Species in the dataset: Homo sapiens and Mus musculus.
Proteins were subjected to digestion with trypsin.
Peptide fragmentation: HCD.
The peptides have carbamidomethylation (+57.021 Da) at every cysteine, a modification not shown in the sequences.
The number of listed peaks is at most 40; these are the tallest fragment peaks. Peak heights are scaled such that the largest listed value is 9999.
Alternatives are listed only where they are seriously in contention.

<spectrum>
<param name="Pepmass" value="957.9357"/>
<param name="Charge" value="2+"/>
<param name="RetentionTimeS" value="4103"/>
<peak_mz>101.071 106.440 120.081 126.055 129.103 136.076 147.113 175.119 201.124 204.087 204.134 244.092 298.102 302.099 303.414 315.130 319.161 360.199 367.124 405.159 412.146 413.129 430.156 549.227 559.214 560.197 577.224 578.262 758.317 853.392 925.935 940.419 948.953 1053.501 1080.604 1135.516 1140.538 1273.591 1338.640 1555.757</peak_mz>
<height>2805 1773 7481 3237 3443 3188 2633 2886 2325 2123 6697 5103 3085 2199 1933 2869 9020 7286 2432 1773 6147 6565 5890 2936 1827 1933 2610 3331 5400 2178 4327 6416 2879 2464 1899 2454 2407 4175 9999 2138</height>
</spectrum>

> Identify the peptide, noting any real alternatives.
1. QDADFPTSLSFQCVN[+0.9840]GK, very high

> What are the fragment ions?
| m/z | ion |
|---|---|
| 147.113 | y1 |
| 204.134 | y2 |
| 319.161 | y3 |
| 578.262 | y5 |
| 853.392 | y7 |
| 940.419 | y8 |
| 1053.501 | y9 |
| 1140.538 | y10 |
| 1338.640 | y12 |
| 244.092 | b2 |
| 315.130 | b3 |
| 430.156 | b4 |
| 577.224 | b5 |
| 129.103 | y1-H2O |
| 298.102 | b3-NH3 |
| 412.146 | b4-H2O |
| 413.129 | b4-NH3 |
| 559.214 | b5-H2O |
| 560.197 | b5-NH3 |
| 101.071 | a1 |
| 549.227 | a5 |
| 201.124 | int. SL |
| 302.099 | int. DAD |
| 120.081 | imm. F |

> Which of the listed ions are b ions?
b2, b3, b4 and b5.

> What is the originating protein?
Complement factor I (Cfi, Q61129, Mus musculus), residues 222 to 238.

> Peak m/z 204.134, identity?
m/z 204.134 is identified as y2, representing the last 2 residues (GK), charge 1+.

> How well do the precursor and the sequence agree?
+5.4 ppm, based on a calculated m/z of 957.9305.